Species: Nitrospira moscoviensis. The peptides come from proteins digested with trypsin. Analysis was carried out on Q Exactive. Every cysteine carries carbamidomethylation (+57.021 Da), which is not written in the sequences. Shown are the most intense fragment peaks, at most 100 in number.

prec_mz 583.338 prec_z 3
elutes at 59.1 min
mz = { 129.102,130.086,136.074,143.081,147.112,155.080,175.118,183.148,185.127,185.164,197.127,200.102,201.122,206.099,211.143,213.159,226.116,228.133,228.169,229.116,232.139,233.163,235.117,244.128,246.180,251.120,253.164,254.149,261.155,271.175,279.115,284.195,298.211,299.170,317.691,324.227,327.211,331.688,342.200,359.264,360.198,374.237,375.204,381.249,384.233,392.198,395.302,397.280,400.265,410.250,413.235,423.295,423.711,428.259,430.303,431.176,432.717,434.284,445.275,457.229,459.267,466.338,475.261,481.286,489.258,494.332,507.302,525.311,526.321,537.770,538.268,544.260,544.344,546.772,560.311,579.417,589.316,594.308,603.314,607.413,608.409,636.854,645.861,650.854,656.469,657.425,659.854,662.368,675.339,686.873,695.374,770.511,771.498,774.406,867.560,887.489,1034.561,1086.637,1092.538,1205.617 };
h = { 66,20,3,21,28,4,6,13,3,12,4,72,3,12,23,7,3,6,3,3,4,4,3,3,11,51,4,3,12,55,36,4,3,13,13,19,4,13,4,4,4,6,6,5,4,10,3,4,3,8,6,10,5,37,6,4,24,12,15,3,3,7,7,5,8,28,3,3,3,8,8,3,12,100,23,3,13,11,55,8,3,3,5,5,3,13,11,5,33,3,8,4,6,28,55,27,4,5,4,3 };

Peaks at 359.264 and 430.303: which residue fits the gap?
With a residue mass of 71.037, alanine (A) matches the gap of 71.039.

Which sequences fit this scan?
RAVTPHSDIDLIALVK (0.99)

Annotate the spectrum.
y1-H2O = 129.10; y1-NH3 = 130.09; y1 = 147.11; y2-H2O = 228.17; y2 = 246.18; internal ALV = 284.20; internal LIA = 298.21; b3 = 327.21; b6 2+ = 331.69; internal IDL = 342.20; y3 = 359.26; b7 2+ = 375.20; internal IALV = 397.28; a4 = 400.27; b4-H2O = 410.25; internal DLIA = 413.24; b8-H2O 2+ = 423.71; b4 = 428.26; y4 = 430.30; internal SDID = 431.18; b8 2+ = 432.72; y8-NH3 2+ = 434.28; internal DIDL = 457.23; b9 2+ = 489.26; b5-H2O = 507.30; b5 = 525.31; b10-H2O 2+ = 537.77; b10-H2O 2+ iso1 = 538.27; b10 2+ = 546.77; b11-H2O 2+ = 594.31; b11 2+ = 603.31; b12-H2O 2+ = 650.85; y6 = 656.47; b12 2+ = 659.85; b6 = 662.37; b13 2+ = 695.37; y7 = 771.50; y10 = 1086.64; b10 = 1092.54; b11 = 1205.62
Apparently also in the isolation window: AAGVPLIVAINK (2+, m/z 583.37): b2 = 143.08; b3 = 200.10; y2 = 261.16; b4 = 299.17; y3 = 374.24; y4 = 445.28; y5 = 544.34; y6 = 657.43; y7 = 770.51; y8 = 867.56